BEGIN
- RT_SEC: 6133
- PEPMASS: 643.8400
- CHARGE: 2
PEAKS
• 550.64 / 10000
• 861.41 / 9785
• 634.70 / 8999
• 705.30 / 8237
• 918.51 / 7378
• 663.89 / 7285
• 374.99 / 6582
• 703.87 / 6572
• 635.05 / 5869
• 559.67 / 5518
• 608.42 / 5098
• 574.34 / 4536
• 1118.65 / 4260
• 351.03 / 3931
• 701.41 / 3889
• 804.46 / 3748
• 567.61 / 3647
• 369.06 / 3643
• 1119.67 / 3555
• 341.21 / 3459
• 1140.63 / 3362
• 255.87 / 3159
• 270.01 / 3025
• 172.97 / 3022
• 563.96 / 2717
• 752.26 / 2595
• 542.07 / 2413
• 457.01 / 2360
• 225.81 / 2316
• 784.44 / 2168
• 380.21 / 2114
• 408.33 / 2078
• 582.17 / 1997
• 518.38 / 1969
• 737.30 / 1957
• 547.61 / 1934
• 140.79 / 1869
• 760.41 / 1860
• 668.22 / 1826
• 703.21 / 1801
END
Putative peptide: APSIGGVMAQLDK - 99%
Mods: none
Monoisotopic mass: 1285.6700 Da
Share of listed intensity explained: 54%
Observed mass: 1285.665 Da
Peak annotations: 255.87: b3, 341.21: a4, 369.06: b4, 374.99: y3, 408.33: b5-H2O, 559.67: y11++, 574.34: y5, 582.17: b7, 608.42: y12++, 634.70: precursor-H2O++, 705.30: y6, 784.44: b9, 804.46: y7, 861.41: y8, 918.51: y9, 1118.65: y11, 1119.67: y11 isotope, 1140.63: b12

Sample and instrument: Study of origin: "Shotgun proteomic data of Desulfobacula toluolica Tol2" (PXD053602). Origin (species): Desulfobacula toluolica Tol2. Conditions of this sample: strain: Tol2; material: cells. The digestion used trypsin. Recorded on Bruker Daltonics amaZon series. Expect fragment mass errors of up to 0.5 m/z.